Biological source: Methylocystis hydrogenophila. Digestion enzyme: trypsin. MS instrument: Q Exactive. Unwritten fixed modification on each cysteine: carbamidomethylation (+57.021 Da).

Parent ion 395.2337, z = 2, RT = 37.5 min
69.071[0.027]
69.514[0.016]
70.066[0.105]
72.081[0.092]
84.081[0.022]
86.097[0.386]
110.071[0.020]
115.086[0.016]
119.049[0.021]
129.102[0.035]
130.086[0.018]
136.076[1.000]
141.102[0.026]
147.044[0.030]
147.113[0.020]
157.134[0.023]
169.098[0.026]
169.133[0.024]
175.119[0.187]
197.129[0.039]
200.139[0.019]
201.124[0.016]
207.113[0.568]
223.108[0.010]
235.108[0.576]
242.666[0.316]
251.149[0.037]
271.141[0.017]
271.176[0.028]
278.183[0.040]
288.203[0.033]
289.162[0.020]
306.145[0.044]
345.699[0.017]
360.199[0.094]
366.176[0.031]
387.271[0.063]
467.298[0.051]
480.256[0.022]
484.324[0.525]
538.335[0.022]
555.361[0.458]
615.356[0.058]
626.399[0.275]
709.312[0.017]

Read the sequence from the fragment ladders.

Precursor (2+) at m/z 395.2337: neutral mass 788.453 Da.

y series, read from the C-terminus, starting from water plus a proton (19.018):
y1 175.119: +156.101 = R
y2 288.203: +113.084 = L/I
y3 387.271: +99.068 = V
y4 484.324: +97.053 = P
y5 555.361: +71.037 = A
y6 626.399: +71.038 = A
Difference between MH+ and the last y ion: 163.06 = Y

b ladder, read from the N-terminal end, beginning with a proton (1.007):
b2 235.108: +234.101 = a gap consistent with A + Y, or F + S, or H + P
b3 306.145: +71.037 = A
b ion 615.356: +309.211 = a stretch of undetermined residues
MH+ minus water minus the last b ion: 156.09 = R

The match is the peptide YAAPVIR. Its calculated mass is 788.454 Da. Caveat: nothing in these steps tells L from I.

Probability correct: 99%
Assigned peaks:
175.119 → y1 +R
288.203 → y2 +I
387.271 → y3 +V
484.324 → y4 +P
242.666 → y4^2
555.361 → y5 +A
278.183 → y5^2
626.399 → y6 +A
235.108 → b2 +YA
306.145 → b3 +A
615.356 → b6 +PVI
271.176 → y2-17
467.298 → y4-17
538.335 → y5-17
207.113 → a2
141.102 → AP-28 internal
169.098 → AP internal
169.133 → PV-28 internal
197.129 → PV internal
70.066 → immonium P
72.081 → immonium V
86.097 → immonium L/I
136.076 → immonium Y